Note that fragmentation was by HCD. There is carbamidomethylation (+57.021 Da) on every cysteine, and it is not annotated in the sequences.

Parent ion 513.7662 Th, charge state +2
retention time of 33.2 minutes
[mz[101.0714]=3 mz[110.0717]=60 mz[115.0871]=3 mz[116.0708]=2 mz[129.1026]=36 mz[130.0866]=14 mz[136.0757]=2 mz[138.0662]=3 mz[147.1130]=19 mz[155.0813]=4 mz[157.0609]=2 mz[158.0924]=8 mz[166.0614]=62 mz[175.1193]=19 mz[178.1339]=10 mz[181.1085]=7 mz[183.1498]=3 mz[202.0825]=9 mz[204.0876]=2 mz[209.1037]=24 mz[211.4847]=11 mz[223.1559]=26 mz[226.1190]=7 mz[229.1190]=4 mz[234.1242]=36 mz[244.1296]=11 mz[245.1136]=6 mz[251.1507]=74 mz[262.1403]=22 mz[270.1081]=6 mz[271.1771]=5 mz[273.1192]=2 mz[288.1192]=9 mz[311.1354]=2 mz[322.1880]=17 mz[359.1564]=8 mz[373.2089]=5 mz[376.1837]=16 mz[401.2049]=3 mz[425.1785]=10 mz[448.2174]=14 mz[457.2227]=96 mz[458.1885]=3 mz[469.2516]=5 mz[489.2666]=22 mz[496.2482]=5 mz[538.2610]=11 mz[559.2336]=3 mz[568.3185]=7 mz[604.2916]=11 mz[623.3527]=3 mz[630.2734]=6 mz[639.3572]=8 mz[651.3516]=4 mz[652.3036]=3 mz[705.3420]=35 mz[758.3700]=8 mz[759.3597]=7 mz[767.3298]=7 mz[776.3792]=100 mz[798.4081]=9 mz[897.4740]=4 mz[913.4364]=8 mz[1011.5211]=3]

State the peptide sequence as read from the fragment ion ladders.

The precursor m/z of 513.7662 at charge 2+ translates to a neutral mass of 1025.518 Da.

y ions in order from the C-terminus, measured from water plus a proton (19.018):
y1 147.1130: +128.0952 = K
y2 262.1403: +115.0273 = D
y3 376.1837: +114.0434 = N
y4 489.2666: +113.0829 = L/I
y5 604.2916: +115.0250 = D
y6 705.3420: +101.0504 = T
y7 776.3792: +71.0372 = A
y8 913.4364: +137.0572 = H
From the last y ion to the whole peptide (MH+): 113.09 = L/I

From a start of one proton (1.007), the b ions read from the N-terminal end:
b2 251.1507: +250.1434 = a mass that would fit H + L/I
b3 322.1880: +71.0373 = A
b5 538.2610: +216.0730 = a mass that would fit D + T, or E + S
b6 651.3516: +113.0906 = L/I
(MH+ - H2O) less the final b ion: 357.16 = a gap, left open

The peptide that matches is IHATDLNDK, with a calculated mass of 1025.514 Da. The ladders do not distinguish L from I.

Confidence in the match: high
Ion assignments:
147.1130: y1
262.1403: y2
376.1837: y3
489.2666: y4
604.2916: y5
705.3420: y6
776.3792: y7
913.4364: y8
457.2227: y8++
251.1507: b2
322.1880: b3
538.2610: b5
651.3516: b6
129.1026: y1-H2O
130.0866: y1-NH3
244.1296: y2-H2O
245.1136: y2-NH3
359.1564: y3-NH3
758.3700: y7-H2O
759.3597: y7-NH3
448.2174: y8-H2O++
223.1559: a2
623.3527: a6
181.1085: int HA-CO
209.1037: int HA
229.1190: int DL
270.1081: int ATD-H2O
288.1192: int ATD
401.2049: int ATDL
425.1785: int HATD
458.1885: int DLND
110.0717: imm H